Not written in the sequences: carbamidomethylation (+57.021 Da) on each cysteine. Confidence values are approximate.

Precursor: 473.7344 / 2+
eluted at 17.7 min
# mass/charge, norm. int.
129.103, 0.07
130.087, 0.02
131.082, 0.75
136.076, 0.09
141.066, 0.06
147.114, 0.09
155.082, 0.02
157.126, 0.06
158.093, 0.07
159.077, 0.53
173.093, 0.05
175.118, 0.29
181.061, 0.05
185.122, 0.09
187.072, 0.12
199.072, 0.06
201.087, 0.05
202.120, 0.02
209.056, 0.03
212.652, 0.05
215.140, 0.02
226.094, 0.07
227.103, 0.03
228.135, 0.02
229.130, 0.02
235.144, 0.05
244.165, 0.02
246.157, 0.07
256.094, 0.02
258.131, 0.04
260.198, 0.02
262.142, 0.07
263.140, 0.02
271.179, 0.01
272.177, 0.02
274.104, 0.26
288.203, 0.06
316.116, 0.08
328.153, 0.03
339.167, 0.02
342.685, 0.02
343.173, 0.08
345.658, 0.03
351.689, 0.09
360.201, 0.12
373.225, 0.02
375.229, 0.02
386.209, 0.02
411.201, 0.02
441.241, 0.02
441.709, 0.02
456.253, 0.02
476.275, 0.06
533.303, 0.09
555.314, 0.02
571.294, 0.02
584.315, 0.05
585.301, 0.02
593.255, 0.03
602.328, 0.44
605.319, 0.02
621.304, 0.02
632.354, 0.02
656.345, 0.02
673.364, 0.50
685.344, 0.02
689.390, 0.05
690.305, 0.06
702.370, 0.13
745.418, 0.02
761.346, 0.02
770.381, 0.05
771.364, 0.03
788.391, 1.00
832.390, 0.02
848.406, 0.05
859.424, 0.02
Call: SADAELNAR (0.99)
Modifications: none | Matched intensity: 71% | Backbone bonds with an ion: 7 of 8 | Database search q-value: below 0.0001 | Protein: DUF374 domain-containing protein (BruAb2_0210, Q579N1) | Residues: 93-101 | Species: Brucella abortus | Precursor neutral mass: 945.454 Da
Annotation: y1 (175.118) | y2 (246.157) | y3 (360.201) | y5 (602.328) | y6 (673.364) | y7 (788.391) | y8 (859.424) | b2 (159.077) | b3 (274.104) | y1-NH3 (158.093) | y2-NH3 (229.130) | y3-NH3 (343.173) | y4-NH3 (456.253) | y5-H2O (584.315) | y5-NH3 (585.301) | y6-NH3 (656.345) | y7-H2O (770.381) | y7-NH3 (771.364) | b2-H2O (141.066) | b3-H2O (256.094) | a2 (131.082) | internal-AE-CO (173.093) | internal-AD (187.072) | internal-AE (201.087) | internal-LN (228.135) | internal-DAE (316.116)

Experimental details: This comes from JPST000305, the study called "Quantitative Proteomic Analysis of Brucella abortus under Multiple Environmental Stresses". Material from Brucella abortus was analysed. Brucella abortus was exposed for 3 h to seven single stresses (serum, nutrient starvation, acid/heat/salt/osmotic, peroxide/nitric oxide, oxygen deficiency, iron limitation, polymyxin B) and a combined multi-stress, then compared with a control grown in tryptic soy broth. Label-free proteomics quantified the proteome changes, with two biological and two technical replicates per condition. Sample details: strain: 104-M; material: cells. Digest: trypsin. Mass spectrometer: Q Exactive.